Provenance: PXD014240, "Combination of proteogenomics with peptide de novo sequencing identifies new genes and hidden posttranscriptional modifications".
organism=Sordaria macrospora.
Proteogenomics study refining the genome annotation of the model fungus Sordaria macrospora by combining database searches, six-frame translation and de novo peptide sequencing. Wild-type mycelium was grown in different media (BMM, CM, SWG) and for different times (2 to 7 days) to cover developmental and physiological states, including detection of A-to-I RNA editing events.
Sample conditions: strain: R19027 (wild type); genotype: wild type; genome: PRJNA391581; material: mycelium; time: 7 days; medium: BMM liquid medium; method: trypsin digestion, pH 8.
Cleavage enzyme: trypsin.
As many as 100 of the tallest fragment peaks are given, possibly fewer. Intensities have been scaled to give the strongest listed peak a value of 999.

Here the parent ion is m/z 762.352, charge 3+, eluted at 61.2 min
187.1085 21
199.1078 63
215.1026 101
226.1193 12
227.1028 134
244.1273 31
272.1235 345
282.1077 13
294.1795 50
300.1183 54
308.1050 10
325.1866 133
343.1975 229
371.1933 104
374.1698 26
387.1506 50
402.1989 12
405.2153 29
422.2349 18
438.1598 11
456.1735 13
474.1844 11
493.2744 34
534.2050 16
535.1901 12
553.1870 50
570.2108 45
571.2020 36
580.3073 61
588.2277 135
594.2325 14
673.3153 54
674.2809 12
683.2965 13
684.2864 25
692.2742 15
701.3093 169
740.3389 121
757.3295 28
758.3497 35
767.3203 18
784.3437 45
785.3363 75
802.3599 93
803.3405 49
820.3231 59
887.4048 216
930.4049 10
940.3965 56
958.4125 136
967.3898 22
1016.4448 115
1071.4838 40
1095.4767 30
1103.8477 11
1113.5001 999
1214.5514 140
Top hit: VDGVPSDSSNITPEFC[+57.0215]SAQFK (firm)
PTMs: carbamidomethylation on C16
Chemical formula: C98H149N25O36S
From protein: Glucanase (SMACR_09483, A0A8S8ZAB7)
Neutral mass: 2284.034 Da
Marked peaks: 187.11 is a(2), 199.11 is int(TP), 215.10 is b(2), 227.10 is int(PE), 244.13 is a(3), 272.12 is b(3), 282.11 is int(PSD-H2O), 294.18 is y(2), 300.12 is int(PSD), 308.11 is int(FC[+57.0215]), 343.20 is a(4), 371.19 is b(4), 374.17 is int(PEF), 387.15 is int(PSDS), 402.20 is int(SSNI), 405.22 is y(3)-NH3, 422.23 is y(3), 474.18 is int(PSDSS), 493.27 is y(4), 580.31 is y(5), 588.23 is int(PSDSSN), 740.34 is y(6), 757.33 is b(8), 887.40 is y(7), 940.40 is b(10)-H2O, 958.41 is b(10), 1016.44 is y(8), 1071.48 is b(11), 1095.48 is y(9)-H2O, 1113.50 is y(9), 1214.55 is y(10)